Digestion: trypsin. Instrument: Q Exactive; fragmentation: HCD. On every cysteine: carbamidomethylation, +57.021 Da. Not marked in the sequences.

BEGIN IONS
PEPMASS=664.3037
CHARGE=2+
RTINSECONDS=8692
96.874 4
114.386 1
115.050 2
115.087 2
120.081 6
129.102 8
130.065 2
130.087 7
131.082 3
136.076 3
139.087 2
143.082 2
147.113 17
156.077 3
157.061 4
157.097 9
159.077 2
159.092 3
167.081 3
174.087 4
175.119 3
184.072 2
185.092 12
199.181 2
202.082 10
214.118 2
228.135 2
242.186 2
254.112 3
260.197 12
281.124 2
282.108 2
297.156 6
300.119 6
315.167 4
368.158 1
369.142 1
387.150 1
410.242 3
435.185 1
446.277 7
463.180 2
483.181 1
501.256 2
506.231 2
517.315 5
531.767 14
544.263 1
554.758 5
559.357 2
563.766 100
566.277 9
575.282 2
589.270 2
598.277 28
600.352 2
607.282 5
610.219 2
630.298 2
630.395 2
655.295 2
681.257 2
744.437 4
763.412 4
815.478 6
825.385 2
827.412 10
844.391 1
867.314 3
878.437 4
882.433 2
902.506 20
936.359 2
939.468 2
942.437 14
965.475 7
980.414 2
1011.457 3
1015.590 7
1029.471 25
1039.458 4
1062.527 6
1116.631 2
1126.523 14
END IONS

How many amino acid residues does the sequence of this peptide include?
12 residues in total.

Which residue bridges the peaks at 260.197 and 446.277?
That is a gap of 186.080, so it matches tryptophan (W) (residue mass 186.079).

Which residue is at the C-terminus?
Residue: lysine (K).

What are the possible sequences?
GGSPSDYM[+15.9949]AWLK
Confidence: 99%
Alternative assignments: none in contention

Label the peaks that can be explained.
115.05 b2+ | 129.10 y1-H2O+ | 130.09 y1-NH3+ | 136.08 immonium Y | 147.11 y1+ | 157.10 int. SP-CO | 159.09 immonium W | 167.08 int. SP-H2O | 174.09 a3+ | 184.07 b3-H2O+ | 185.09 int. SP | 202.08 b3+ | 242.19 y2-H2O+ | 260.20 y2+ | 281.12 b4-H2O+ | 282.11 int. PSD-H2O | 300.12 int. PSD | 368.16 b5-H2O+ | 387.15 int. SPSD | 446.28 y3+ | 463.18 int. PSDY | 483.18 b6-H2O+ | 506.23 y8-H2O++ | 517.32 y4+ | 531.77 y9-CH4SO++ | 554.76 y9-H2O++ | 563.77 y9++ | 575.28 y10-CH4SO++ | 598.28 y10-H2O++ | 600.35 y5-CH4SO+ | 607.28 y10++ | 610.22 int. PSDYM[+15.9949] | 655.30 prec-H2O++ | 681.26 int. PSDYM[+15.9949]A | 763.41 y6-CH4SO+ | 827.41 y6+ | 878.44 y7-CH4SO+ | 942.44 y7+ | 965.48 y8-CH4SO+ | 1011.46 y8-H2O+ | 1029.47 y8+ | 1062.53 y9-CH4SO+ | 1126.52 y9+

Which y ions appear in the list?
y1, y2, y3, y4, y6, y7, y8, y9 and y10.